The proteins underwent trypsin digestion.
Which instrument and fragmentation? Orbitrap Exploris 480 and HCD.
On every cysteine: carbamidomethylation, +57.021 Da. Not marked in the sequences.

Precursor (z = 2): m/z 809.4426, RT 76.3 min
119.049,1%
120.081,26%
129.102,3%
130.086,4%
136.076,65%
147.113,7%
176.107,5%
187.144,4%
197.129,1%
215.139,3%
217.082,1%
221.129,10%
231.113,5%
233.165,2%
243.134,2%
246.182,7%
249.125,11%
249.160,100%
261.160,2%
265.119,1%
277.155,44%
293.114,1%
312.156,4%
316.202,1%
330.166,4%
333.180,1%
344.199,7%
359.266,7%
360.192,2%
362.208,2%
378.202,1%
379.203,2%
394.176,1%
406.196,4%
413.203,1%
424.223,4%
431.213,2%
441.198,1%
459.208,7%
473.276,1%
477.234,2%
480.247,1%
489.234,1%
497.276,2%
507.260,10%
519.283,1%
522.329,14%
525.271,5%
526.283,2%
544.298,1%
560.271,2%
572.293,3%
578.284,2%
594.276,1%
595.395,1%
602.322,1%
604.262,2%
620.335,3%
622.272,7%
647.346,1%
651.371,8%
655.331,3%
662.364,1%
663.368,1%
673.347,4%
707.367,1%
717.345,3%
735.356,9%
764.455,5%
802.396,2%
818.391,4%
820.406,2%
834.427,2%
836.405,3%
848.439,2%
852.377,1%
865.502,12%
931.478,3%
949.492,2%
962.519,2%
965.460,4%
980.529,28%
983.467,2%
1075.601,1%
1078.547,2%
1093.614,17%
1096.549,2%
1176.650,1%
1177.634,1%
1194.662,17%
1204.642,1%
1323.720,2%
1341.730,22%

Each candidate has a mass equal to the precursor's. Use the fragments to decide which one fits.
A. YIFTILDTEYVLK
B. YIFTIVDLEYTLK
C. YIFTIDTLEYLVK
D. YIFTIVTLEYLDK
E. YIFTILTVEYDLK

Option C: YIFTIDTLEYLVK. Matching b and y ions: 12 for A, 8 for B, 15 for C, 8 for D and 8 for E.

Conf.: very strong
Labelled peaks:
147.113,y_1
246.182,y_2
359.266,y_3
522.329,y_4
651.371,y_5
764.455,y_6
865.502,y_7
980.529,y_8
1093.614,y_9
1194.662,y_10
1341.730,y_11
277.155,b_2
424.223,b_3
525.271,b_4
1096.549,b_9
129.102,y_1-H2O
130.086,y_1-NH3
962.519,y_8-H2O
1075.601,y_9-H2O
1176.650,y_10-H2O
1177.634,y_10-NH3
1323.720,y_11-H2O
662.364,y_11-H2O++
507.260,b_4-H2O
1078.547,b_9-H2O
249.160,a_2
497.276,a_4
187.144,int. TI-CO
197.129,int. TI-H2O
215.139,int. TI
217.082,int. DT
221.129,int. FT-CO
231.113,int. FT-H2O
233.165,int. IF-CO
243.134,int. LE
249.125,int. FT
261.160,int. IF
265.119,int. EY-CO
293.114,int. EY
312.156,int. TID-H2O
330.166,int. TID
344.199,int. IFT-H2O
362.208,int. IFT
406.196,int. LEY
431.213,int. TIDT
459.208,int. DTLE
477.234,int. FTID
519.283,int. LEYL
120.081,immonium F
136.076,immonium Y